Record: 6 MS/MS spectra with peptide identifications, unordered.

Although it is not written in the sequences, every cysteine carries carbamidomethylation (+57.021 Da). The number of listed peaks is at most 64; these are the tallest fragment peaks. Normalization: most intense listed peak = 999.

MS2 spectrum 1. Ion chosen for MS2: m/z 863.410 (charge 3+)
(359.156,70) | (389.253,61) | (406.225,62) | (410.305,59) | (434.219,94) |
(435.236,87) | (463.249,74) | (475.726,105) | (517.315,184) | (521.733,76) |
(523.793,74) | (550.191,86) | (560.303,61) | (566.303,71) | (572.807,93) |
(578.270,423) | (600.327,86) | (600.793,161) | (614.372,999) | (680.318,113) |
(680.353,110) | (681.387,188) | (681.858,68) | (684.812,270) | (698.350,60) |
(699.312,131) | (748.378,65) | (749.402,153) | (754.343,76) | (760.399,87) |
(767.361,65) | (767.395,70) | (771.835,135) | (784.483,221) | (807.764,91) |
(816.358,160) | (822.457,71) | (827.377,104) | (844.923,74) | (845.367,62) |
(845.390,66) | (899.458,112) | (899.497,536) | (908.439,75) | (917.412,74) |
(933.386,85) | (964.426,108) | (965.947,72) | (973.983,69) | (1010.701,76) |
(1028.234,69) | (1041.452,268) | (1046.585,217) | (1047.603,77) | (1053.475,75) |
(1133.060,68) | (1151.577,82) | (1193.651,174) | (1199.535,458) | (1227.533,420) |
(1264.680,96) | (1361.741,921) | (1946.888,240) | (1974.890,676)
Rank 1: STTKFDSGCGWPAFFDGLPGAITR (confidence 90%)
Monoisotopic mass: 2587.2166 Da
Cleavages seen: 12 of 23
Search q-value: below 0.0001
Residues the ladder does not order: S1-D6, G8-G10, G17-L18, G20-A21, I22-R24
Annotation:
(359.156,70) none | (389.253,61) y3 | (406.225,62) none | (410.305,59) none | (434.219,94) none |
(435.236,87) none | (463.249,74) none | (475.726,105) none | (517.315,184) y5 | (521.733,76) none |
(523.793,74) y10++ | (550.191,86) none | (560.303,61) none | (566.303,71) none | (572.807,93) none |
(578.270,423) int(PAFFD) | (600.327,86) none | (600.793,161) none | (614.372,999) y6 | (680.318,113) b6 |
(680.353,110) none | (681.387,188) none | (681.858,68) none | (684.812,270) none | (698.350,60) none |
(699.312,131) none | (748.378,65) none | (749.402,153) none | (754.343,76) none | (760.399,87) none |
(767.361,65) b7 | (767.395,70) none | (771.835,135) b14++ | (784.483,221) y8 | (807.764,91) none |
(816.358,160) none | (822.457,71) none | (827.377,104) none | (844.923,74) none | (845.367,62) b15++ |
(845.390,66) none | (899.458,112) none | (899.497,536) y9 | (908.439,75) none | (917.412,74) none |
(933.386,85) none | (964.426,108) none | (965.947,72) none | (973.983,69) none | (1010.701,76) none |
(1028.234,69) none | (1041.452,268) b10 | (1046.585,217) y10 | (1047.603,77) none | (1053.475,75) none |
(1133.060,68) none | (1151.577,82) none | (1193.651,174) y11 | (1199.535,458) a11 | (1227.533,420) b11 |
(1264.680,96) y12 | (1361.741,921) y13 | (1946.888,240) a18 | (1974.890,676) b18

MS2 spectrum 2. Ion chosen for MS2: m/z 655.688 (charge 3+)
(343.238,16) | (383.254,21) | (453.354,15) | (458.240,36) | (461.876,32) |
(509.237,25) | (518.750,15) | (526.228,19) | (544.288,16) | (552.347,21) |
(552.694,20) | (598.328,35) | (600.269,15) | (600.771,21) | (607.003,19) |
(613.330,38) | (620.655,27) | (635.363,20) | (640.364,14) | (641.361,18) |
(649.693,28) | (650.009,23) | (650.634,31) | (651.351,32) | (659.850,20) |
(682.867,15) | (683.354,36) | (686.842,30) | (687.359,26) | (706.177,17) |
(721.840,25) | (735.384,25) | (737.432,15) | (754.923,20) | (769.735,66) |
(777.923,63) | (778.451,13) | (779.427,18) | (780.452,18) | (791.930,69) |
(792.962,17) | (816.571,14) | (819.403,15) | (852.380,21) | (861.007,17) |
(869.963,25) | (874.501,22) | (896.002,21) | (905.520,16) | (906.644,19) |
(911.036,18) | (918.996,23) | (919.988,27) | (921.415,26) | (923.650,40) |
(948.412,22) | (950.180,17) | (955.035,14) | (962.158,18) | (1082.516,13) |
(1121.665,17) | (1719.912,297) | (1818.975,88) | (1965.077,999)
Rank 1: RAETPAGYPCIRPIHVK (confidence 90%)
Monoisotopic mass: 1964.0414 Da
Cleavages seen: 6 of 16
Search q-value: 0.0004
Residues the ladder does not order: R1-T4, P5-G7, Y8-R12, H15-V16
Annotation:
(343.238,16) none | (383.254,21) none | (453.354,15) none | (458.240,36) b4 | (461.876,32) none |
(509.237,25) none | (518.750,15) none | (526.228,19) none | (544.288,16) none | (552.347,21) none |
(552.694,20) none | (598.328,35) none | (600.269,15) b11-NH3++ | (600.771,21) b11-NH3++ isotope | (607.003,19) none |
(613.330,38) none | (620.655,27) none | (635.363,20) none | (640.364,14) none | (641.361,18) none |
(649.693,28) precursor-H2O+++ | (650.009,23) precursor-NH3+++ | (650.634,31) none | (651.351,32) none | (659.850,20) none |
(682.867,15) none | (683.354,36) b7 | (686.842,30) b12++ | (687.359,26) none | (706.177,17) none |
(721.840,25) none | (735.384,25) b13++ | (737.432,15) none | (754.923,20) none | (769.735,66) none |
(777.923,63) none | (778.451,13) none | (779.427,18) none | (780.452,18) none | (791.930,69) b14++ |
(792.962,17) none | (816.571,14) none | (819.403,15) none | (852.380,21) none | (861.007,17) none |
(869.963,25) none | (874.501,22) none | (896.002,21) none | (905.520,16) none | (906.644,19) none |
(911.036,18) none | (918.996,23) none | (919.988,27) none | (921.415,26) none | (923.650,40) none |
(948.412,22) none | (950.180,17) none | (955.035,14) none | (962.158,18) none | (1082.516,13) none |
(1121.665,17) none | (1719.912,297) y15-H2O | (1818.975,88) b16 | (1965.077,999) precursor

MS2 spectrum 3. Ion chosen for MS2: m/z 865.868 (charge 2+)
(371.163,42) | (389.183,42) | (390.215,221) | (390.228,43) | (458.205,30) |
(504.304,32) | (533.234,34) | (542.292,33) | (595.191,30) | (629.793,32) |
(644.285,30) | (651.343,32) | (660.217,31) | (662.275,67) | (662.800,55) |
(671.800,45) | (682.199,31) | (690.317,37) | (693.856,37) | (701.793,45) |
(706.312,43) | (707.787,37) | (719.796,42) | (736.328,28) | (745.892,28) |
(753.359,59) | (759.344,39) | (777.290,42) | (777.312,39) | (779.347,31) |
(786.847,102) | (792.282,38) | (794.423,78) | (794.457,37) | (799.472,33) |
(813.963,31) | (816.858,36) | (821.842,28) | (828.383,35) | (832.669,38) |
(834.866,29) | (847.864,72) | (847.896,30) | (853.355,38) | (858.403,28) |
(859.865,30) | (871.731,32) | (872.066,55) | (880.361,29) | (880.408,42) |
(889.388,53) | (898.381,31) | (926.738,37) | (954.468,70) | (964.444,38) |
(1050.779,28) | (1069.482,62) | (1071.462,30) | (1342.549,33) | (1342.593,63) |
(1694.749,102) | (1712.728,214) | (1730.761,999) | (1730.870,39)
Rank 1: SATESGEDCFSGLTNR (confidence 90%)
Monoisotopic mass: 1729.7213 Da
Cleavages seen: 8 of 15
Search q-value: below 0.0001
Residues the ladder does not order: S1-A2, S5-G6, F10-L13, T14-R16
Annotation:
(371.163,42) b4-H2O | (389.183,42) none | (390.215,221) y3 | (390.228,43) none | (458.205,30) none |
(504.304,32) none | (533.234,34) b6 | (542.292,33) none | (595.191,30) none | (629.793,32) none |
(644.285,30) none | (651.343,32) none | (660.217,31) none | (662.275,67) b7 | (662.800,55) y12-H2O++ |
(671.800,45) y12++ | (682.199,31) none | (690.317,37) none | (693.856,37) none | (701.793,45) none |
(706.312,43) none | (707.787,37) none | (719.796,42) none | (736.328,28) y13++ | (745.892,28) none |
(753.359,59) none | (759.344,39) none | (777.290,42) b8 | (777.312,39) none | (779.347,31) none |
(786.847,102) y14++ | (792.282,38) none | (794.423,78) y7 | (794.457,37) none | (799.472,33) none |
(813.963,31) none | (816.858,36) none | (821.842,28) none | (828.383,35) none | (832.669,38) none |
(834.866,29) none | (847.864,72) none | (847.896,30) none | (853.355,38) none | (858.403,28) none |
(859.865,30) none | (871.731,32) none | (872.066,55) none | (880.361,29) none | (880.408,42) none |
(889.388,53) none | (898.381,31) none | (926.738,37) none | (954.468,70) y8 | (964.444,38) none |
(1050.779,28) none | (1069.482,62) y9 | (1071.462,30) none | (1342.549,33) y12 | (1342.593,63) none |
(1694.749,102) none | (1712.728,214) none | (1730.761,999) none | (1730.870,39) none

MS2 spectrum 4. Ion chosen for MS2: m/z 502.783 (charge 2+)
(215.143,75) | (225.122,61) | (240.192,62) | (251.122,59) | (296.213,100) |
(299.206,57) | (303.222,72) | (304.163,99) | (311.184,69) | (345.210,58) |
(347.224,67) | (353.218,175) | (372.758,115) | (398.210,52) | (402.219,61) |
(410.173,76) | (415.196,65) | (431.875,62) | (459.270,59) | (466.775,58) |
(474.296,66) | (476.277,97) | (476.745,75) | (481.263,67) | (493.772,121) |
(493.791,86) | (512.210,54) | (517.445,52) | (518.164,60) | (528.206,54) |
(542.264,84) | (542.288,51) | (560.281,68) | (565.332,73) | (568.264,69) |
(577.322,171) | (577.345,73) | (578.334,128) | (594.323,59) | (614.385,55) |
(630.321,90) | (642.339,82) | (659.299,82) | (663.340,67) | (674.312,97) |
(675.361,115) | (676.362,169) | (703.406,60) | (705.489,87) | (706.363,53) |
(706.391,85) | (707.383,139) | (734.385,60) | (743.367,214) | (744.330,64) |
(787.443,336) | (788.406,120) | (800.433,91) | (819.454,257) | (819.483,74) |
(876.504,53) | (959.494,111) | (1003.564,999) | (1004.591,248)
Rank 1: GKIETELSK (confidence 90%)
Monoisotopic mass: 1003.5550 Da
Cleavages seen: 5 of 8
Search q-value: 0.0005
Residues the ladder does not order: G1-K2, L7-K9
Annotation:
(215.143,75) none | (225.122,61) none | (240.192,62) none | (251.122,59) none | (296.213,100) none |
(299.206,57) b3 | (303.222,72) none | (304.163,99) none | (311.184,69) none | (345.210,58) none |
(347.224,67) y3 | (353.218,175) none | (372.758,115) none | (398.210,52) none | (402.219,61) none |
(410.173,76) none | (415.196,65) none | (431.875,62) none | (459.270,59) none | (466.775,58) none |
(474.296,66) none | (476.277,97) y4 | (476.745,75) none | (481.263,67) none | (493.772,121) precursor-H2O++ |
(493.791,86) none | (512.210,54) none | (517.445,52) none | (518.164,60) none | (528.206,54) none |
(542.264,84) none | (542.288,51) none | (560.281,68) none | (565.332,73) none | (568.264,69) none |
(577.322,171) y5 | (577.345,73) none | (578.334,128) none | (594.323,59) none | (614.385,55) none |
(630.321,90) none | (642.339,82) none | (659.299,82) none | (663.340,67) none | (674.312,97) none |
(675.361,115) none | (676.362,169) none | (703.406,60) none | (705.489,87) none | (706.363,53) y6 |
(706.391,85) none | (707.383,139) none | (734.385,60) none | (743.367,214) none | (744.330,64) none |
(787.443,336) none | (788.406,120) none | (800.433,91) none | (819.454,257) y7 | (819.483,74) none |
(876.504,53) none | (959.494,111) none | (1003.564,999) none | (1004.591,248) none

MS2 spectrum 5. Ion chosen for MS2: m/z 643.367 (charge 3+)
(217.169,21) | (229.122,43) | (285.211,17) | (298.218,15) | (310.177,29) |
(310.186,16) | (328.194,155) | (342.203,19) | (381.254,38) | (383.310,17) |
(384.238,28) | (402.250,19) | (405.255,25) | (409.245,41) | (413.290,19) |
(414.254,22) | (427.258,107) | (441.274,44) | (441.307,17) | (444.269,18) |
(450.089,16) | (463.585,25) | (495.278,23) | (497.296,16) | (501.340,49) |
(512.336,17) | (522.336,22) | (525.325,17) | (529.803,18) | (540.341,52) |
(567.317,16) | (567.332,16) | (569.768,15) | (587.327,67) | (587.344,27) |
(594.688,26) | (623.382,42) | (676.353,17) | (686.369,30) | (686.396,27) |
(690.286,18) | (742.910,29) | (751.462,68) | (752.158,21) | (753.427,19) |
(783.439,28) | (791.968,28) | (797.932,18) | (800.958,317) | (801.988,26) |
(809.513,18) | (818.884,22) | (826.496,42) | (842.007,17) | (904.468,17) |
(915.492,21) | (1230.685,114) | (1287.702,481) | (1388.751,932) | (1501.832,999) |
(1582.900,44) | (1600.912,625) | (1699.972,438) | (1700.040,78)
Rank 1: EVVVLTGGPSYPVELGRR (confidence 90%)
Monoisotopic mass: 1927.0527 Da
Cleavages seen: 10 of 17
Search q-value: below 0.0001
Residues the ladder does not order: E1-V2, P9-S10, P12-E14, L15-R18
Annotation:
(217.169,21) none | (229.122,43) b2 | (285.211,17) none | (298.218,15) int(VVV) | (310.177,29) b3-H2O |
(310.186,16) none | (328.194,155) b3 | (342.203,19) none | (381.254,38) none | (383.310,17) none |
(384.238,28) none | (402.250,19) none | (405.255,25) none | (409.245,41) b4-H2O | (413.290,19) none |
(414.254,22) none | (427.258,107) b4 | (441.274,44) none | (441.307,17) none | (444.269,18) none |
(450.089,16) none | (463.585,25) none | (495.278,23) y8++ | (497.296,16) none | (501.340,49) y4 |
(512.336,17) none | (522.336,22) b5-H2O | (525.325,17) none | (529.803,18) y9-H2O++ | (540.341,52) b5 |
(567.317,16) none | (567.332,16) y16+++ | (569.768,15) none | (587.327,67) y10++ | (587.344,27) none |
(594.688,26) none | (623.382,42) b6-H2O | (676.353,17) none | (686.369,30) y13-NH3++ | (686.396,27) none |
(690.286,18) none | (742.910,29) y14-NH3++ | (751.462,68) none | (752.158,21) none | (753.427,19) none |
(783.439,28) none | (791.968,28) none | (797.932,18) none | (800.958,317) y15++ | (801.988,26) none |
(809.513,18) none | (818.884,22) none | (826.496,42) y7 | (842.007,17) none | (904.468,17) none |
(915.492,21) none | (1230.685,114) y11 | (1287.702,481) y12 | (1388.751,932) y13 | (1501.832,999) y14 |
(1582.900,44) y15-H2O | (1600.912,625) y15 | (1699.972,438) y16 | (1700.040,78) none

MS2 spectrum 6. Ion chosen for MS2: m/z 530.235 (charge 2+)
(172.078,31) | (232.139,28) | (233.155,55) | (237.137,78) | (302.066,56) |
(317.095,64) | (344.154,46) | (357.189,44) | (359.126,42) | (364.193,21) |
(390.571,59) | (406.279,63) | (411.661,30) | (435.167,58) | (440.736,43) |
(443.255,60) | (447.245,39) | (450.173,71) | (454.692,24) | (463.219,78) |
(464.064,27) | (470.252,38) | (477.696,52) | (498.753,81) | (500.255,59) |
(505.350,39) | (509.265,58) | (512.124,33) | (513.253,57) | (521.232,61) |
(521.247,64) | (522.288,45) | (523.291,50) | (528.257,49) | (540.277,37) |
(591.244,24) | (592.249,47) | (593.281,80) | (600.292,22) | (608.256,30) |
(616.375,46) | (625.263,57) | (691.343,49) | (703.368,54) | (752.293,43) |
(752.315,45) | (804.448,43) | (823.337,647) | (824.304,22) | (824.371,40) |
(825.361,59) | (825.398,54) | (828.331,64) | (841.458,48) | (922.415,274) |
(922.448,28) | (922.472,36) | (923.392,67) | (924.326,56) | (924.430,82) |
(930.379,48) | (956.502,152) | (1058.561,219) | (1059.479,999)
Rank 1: HVACSSADGR (confidence 90%)
Monoisotopic mass: 1058.4563 Da
Cleavages seen: 4 of 9
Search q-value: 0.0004
Residues the ladder does not order: C4-D8, G9-R10
Annotation:
(172.078,31) none | (232.139,28) y2 | (233.155,55) none | (237.137,78) b2 | (302.066,56) none |
(317.095,64) none | (344.154,46) none | (357.189,44) none | (359.126,42) none | (364.193,21) none |
(390.571,59) none | (406.279,63) none | (411.661,30) none | (435.167,58) none | (440.736,43) none |
(443.255,60) none | (447.245,39) none | (450.173,71) none | (454.692,24) none | (463.219,78) none |
(464.064,27) none | (470.252,38) none | (477.696,52) none | (498.753,81) none | (500.255,59) none |
(505.350,39) none | (509.265,58) none | (512.124,33) none | (513.253,57) none | (521.232,61) precursor-H2O++ |
(521.247,64) none | (522.288,45) none | (523.291,50) none | (528.257,49) none | (540.277,37) none |
(591.244,24) none | (592.249,47) none | (593.281,80) none | (600.292,22) none | (608.256,30) none |
(616.375,46) none | (625.263,57) none | (691.343,49) none | (703.368,54) none | (752.293,43) y7 |
(752.315,45) none | (804.448,43) none | (823.337,647) y8 | (824.304,22) none | (824.371,40) none |
(825.361,59) none | (825.398,54) none | (828.331,64) b8 | (841.458,48) none | (922.415,274) y9 |
(922.448,28) none | (922.472,36) none | (923.392,67) none | (924.326,56) none | (924.430,82) none |
(930.379,48) none | (956.502,152) none | (1058.561,219) none | (1059.479,999) none

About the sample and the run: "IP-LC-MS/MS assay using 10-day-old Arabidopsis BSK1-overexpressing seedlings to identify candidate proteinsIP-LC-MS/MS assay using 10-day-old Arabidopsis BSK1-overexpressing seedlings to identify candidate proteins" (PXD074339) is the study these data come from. The origin of the sample is Arabidopsis thaliana. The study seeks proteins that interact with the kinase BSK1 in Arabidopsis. The sample: material: seedlings; time: 10 days; extract: anti-GFP immunoprecipitation. The proteins underwent trypsin digestion. Instrument = timsTOF Pro; fragmentation = CID.